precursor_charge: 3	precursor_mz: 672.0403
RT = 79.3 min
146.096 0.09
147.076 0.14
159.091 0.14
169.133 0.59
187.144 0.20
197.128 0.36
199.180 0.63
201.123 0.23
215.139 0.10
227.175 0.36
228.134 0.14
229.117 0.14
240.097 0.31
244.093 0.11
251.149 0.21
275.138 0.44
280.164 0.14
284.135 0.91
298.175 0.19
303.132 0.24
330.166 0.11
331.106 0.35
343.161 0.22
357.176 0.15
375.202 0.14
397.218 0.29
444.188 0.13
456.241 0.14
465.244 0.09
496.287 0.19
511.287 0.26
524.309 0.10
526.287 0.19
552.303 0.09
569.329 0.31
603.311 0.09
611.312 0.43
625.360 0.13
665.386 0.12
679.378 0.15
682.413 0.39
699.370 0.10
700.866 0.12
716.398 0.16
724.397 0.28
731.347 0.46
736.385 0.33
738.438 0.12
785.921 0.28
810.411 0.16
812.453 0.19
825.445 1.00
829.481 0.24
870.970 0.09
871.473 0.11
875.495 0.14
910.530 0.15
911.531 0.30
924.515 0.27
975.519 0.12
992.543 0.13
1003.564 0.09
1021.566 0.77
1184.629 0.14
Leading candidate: IIVENLFYPVTLDVLHQ isolated at M+1 - 0.90
Modifications: none; Formula: C96H149N21O26; Calculated mass: 2012.0983 Da; Share of listed intensity explained: 70%; Backbone bonds with an ion: 13 of 16; Protein: Polypyrimidine tract-binding protein 1 (PTBP1, P26599); Protein positions: 186-202; Measured neutral mass: 2013.099 Da (M+1 peak); Residues the ladder does not order: V3-N5
Matched peaks: 147.076 y1, 284.135 y2, 397.218 y3, 496.287 y4, 611.312 y5, 724.397 y6, 825.445 y7, 924.515 y8, 1021.566 y9, 511.287 y9++, 1184.629 y10, 227.175 b2, 569.329 b5, 682.413 b6, 829.481 b7, 992.543 b8, 1003.564 y9-H2O, 552.303 b5-NH3, 665.386 b6-NH3, 812.453 b7-NH3, 975.519 b8-NH3, 199.180 a2, 169.133 int(PV-CO), 187.144 int(TL-CO), 197.128 int(PV), 201.123 int(VT), 215.139 int(TL), 228.134 int(NL), 229.117 int(VE), 244.093 int(EN), 251.149 int(LH), 280.164 int(PVT-H2O), 298.175 int(PVT), 330.166 int(TLD), 343.161 int(VEN), 357.176 int(ENL), 375.202 int(NLF), 456.241 int(IVEN), 465.244 int(DVLH), 526.287 int(PVTLD)

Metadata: The sample was prepared from Homo sapiens. Conditions of this sample: strain: HCA2-hTert; material: primary fibroblasts; genotype: ATG5 knockout; treatment: heavy SILAC labeling (13C6 Arg, 13C6 Lys); time: 4 days of labeling; medium: SILAC MEM with 15% dialyzed FBS; setting: confluent quiescent culture; fraction: 6. Dissociation method: HCD.